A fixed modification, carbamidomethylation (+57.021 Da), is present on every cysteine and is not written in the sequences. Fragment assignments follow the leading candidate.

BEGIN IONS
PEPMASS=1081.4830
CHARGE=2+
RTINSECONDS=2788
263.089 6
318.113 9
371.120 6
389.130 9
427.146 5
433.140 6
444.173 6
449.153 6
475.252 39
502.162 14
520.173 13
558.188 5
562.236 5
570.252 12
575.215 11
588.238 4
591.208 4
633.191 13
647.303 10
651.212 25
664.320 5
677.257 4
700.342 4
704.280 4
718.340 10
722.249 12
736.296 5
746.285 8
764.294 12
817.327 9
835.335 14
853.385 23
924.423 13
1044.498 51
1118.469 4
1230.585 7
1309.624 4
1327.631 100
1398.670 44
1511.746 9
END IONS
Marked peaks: 1327.631 -> y13, 1044.498 -> y11, 1398.670 -> y14, 475.252 -> y5, 651.212 -> b6, 502.162 -> b5-H2O, 835.335 -> b8, 520.173 -> b5, 570.252 -> PTQAGD internal, 764.294 -> b7, 718.340 -> y8, 647.303 -> y7, 1511.746 -> y15, 318.113 -> GEM internal, 817.327 -> b8-H2O, 389.130 -> b4, 746.285 -> b7-H2O, 1230.585 -> y12, 263.089 -> MM internal, 371.120 -> b4-H2O, 449.153 -> GEMM internal, 433.140 -> DGEM internal, 664.320 -> y13++, 1309.624 -> y13-H2O, 1118.469 -> b10
Peptide call: SDGEMMIAPWPTQAGDPSSGK
Assignment confidence: 99%
Modified residues: none | Chemical formula: C91H140N24O33S2 | Explained intensity: 79% | Cleavages seen: 10 of 20 | Source protein: ATPase SWSAP1 (SWSAP1, Q6NVH7) | Residues: 201-221 | Organism: Homo sapiens | Stretches of unproven order: S1-E4, P11-Q13, G15-D16, P17-K21

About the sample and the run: Sample: Homo sapiens. Digestion: trypsin. Fragmentation: HCD.